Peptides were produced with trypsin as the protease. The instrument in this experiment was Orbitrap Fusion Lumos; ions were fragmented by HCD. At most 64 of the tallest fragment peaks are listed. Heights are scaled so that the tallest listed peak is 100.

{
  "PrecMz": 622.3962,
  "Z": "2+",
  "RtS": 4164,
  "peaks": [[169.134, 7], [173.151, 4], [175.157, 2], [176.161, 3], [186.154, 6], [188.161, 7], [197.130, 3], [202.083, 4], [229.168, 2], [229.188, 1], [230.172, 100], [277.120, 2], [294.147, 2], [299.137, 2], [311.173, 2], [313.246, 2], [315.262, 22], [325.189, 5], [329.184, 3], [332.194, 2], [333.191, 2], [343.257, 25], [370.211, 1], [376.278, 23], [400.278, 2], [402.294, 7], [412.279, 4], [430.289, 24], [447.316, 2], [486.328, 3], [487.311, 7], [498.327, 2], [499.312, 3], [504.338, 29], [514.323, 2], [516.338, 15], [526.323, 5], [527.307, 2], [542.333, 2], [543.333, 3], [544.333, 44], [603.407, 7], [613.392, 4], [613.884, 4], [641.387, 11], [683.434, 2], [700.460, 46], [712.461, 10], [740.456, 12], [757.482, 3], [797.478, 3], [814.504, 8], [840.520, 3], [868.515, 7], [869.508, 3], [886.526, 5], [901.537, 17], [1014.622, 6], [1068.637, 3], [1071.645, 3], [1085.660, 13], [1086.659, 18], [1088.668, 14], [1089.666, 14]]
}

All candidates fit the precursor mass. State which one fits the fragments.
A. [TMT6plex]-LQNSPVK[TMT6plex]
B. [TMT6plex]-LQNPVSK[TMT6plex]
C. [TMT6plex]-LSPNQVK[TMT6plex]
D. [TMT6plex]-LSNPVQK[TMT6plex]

Option D. Ion types: b and y; matched: 4 for A, 4 for B, 8 for C and 12 for D.

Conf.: 99%
Fragment ions: 376.28 = y1 +K[TMT6plex], 504.34 = y2 +Q, 603.41 = y3 +V, 700.46 = y4 +P, 814.50 = y5 +N, 901.54 = y6 +S, 343.26 = b1 +[TMT6plex]-L, 430.29 = b2 +S, 544.33 = b3 +N, 641.39 = b4 +P, 740.46 = b5 +V, 868.52 = b6 +Q, 486.33 = y2-H2O, 487.31 = y2-NH3, 683.43 = y4-NH3, 797.48 = y5-NH3, 412.28 = b2-H2O, 526.32 = b3-H2O, 527.31 = b3-NH3, 315.26 = a1, 402.29 = a2, 516.34 = a3, 712.46 = a5, 840.52 = a6, 613.39 = parent-H2O^2, 613.88 = parent-NH3^2, 169.13 = internal PV-CO, 197.13 = internal PV, 202.08 = internal SN, 299.14 = internal SNP, 311.17 = internal NPV, 325.19 = internal PVQ, 230.17 = whole tag